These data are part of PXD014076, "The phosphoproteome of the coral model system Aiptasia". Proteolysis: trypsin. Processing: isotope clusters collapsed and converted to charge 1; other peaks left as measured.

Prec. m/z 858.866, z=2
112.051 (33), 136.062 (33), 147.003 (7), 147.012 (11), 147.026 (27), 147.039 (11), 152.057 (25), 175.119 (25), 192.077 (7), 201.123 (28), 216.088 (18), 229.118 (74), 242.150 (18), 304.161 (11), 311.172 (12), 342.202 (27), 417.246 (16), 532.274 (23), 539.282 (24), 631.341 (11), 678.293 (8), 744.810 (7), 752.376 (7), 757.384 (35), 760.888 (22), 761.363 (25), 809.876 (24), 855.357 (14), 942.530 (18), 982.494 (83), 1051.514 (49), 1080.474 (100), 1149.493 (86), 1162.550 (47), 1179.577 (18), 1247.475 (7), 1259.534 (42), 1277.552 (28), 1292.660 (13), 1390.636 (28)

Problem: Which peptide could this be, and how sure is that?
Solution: DLLQS(+79.97)PQGS(+79.97)VDLER, probability 99%

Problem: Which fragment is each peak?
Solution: 1080.47: y9; 1149.49: y10-H3PO4; 982.49: y9-H3PO4; 229.12: b2; 757.38: y7-H3PO4; 201.12: a2; 1277.55: y11-H3PO4; 1390.64: y12-H3PO4; 342.20: b3; 175.12: y1; 539.28: b5-H3PO4; 809.88: prec-H3PO4++; 532.27: y4; 242.15: int. LQ; 417.25: y3; 855.36: y7; 304.16: y2; 631.34: y5; 1247.48: y10; 744.81: y12++

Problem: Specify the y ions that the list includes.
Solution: y1, y2, y3, y4, y5, y7, y9, y10 and y12.

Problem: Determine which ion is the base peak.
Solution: m/z 1080.474 is y9: the last 9 residues (PQGSVDLER), charge 1+.

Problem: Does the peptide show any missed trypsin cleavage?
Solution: Zero missed sites.

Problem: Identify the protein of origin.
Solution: Kinesin motor domain-containing protein (A0A913WUR2), residues 589 to 602 (shared; other genes: 1).